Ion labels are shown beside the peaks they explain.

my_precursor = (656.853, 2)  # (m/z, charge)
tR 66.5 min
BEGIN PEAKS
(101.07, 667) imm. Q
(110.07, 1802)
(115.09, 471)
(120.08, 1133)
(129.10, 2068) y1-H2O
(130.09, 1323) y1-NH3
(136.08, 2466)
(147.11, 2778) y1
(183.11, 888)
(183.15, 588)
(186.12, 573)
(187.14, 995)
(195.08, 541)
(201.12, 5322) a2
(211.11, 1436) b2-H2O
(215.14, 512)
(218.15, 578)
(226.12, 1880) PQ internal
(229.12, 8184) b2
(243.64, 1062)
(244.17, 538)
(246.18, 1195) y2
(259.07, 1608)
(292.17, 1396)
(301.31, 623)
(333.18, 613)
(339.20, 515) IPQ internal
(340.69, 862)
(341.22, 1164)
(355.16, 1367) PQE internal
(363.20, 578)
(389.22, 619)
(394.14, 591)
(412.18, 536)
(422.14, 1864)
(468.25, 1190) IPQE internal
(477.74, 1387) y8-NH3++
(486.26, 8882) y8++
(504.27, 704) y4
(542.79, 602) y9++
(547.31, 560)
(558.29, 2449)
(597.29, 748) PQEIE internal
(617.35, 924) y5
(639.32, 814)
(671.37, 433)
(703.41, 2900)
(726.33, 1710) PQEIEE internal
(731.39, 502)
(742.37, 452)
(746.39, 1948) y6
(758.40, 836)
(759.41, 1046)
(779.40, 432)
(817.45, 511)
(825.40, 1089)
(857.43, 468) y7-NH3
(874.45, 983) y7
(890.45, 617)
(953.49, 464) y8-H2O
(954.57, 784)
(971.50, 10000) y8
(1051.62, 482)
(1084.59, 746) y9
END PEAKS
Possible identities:
- EVIPQEIEEVK - high
Chemical formula: C58H97N13O21
Matched intensity: 61%
Species: Mus musculus
Residues the ladder does not order: E1-V2

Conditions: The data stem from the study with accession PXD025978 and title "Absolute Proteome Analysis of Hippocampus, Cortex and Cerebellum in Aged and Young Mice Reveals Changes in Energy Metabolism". The material is from Mus musculus. Conditions of this sample: strain: C57BL/10J; extract: SDS lysate, MED FASP LysC and trypsin digest. Protein digestion was performed with trypsin. Instrument used: Q Exactive HF. Fragmentation used: HCD.